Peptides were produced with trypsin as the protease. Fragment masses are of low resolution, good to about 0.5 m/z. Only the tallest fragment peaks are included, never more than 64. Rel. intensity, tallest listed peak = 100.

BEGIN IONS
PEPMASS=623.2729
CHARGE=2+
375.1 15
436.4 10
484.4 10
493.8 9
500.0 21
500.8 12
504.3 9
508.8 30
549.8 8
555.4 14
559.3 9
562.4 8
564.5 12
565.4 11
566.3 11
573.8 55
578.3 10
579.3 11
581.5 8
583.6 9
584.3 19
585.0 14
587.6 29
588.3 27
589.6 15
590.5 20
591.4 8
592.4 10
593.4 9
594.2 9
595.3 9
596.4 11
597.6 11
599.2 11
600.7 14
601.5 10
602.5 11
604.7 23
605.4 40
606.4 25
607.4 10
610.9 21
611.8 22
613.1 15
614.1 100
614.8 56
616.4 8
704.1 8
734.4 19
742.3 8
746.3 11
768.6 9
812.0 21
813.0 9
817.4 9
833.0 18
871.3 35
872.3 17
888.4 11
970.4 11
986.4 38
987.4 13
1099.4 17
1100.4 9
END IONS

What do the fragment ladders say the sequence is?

Taking the precursor at m/z 623.2729 with its charge of 2+, we get a neutral mass of 1244.531 Da.

The y ladder begins at 19.018 (water plus a proton) and is read from the C-terminus:
y? 504.3: +485.3 = an unresolved gap
y? 734.4: +230.1 = a mass that would fit D + D, or E + T, or M + V
y? 871.3: +136.9 = H
y? 986.4: +115.1 = D
MH+ exceeds the last y ion by 259.1, corresponding to a mass that would fit C(+57.02) + V, or K/Q + M

b series, read from the N-terminus, beginning at a proton (1.007):
b? 613.1: +612.1 = an unresolved gap
b? 742.3: +129.2 = E
b? 970.4: +228.1 = a mass that would fit D + L/I, or E + V, or M + P, or N + N
b? 1099.4: +129.0 = E
From the last b ion up to MH+ less water: 128.1 = K/Q

b 613.1 plus y 734.4 differs from the neutral mass plus two protons by 101.0 = T

Result: (259.1 Da)DHTE(228.1 Da)E(K/Q), incomplete where a mass is shown.

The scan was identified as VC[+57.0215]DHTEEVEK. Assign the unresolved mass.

259.1: VC[+57.0215], 259.099 by calculation
228.1: EV, 228.111 by calculation
Its calculated mass is 1244.534 Da, and the precursor gives 1244.531.

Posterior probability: 99%
Assigned peaks:
375.1 → y_3 or b_3
493.8 → y_8++
504.3 → y_4
573.8 → y_9++
613.1 → b_5
614.1 → p-H2O++
616.4 → y_5-NH3
734.4 → y_6
742.3 → b_6
871.3 → y_7
872.3 → y_7 isotope
970.4 → b_8
986.4 → y_8
987.4 → y_8 isotope
1099.4 → b_9
1100.4 → b_9 isotope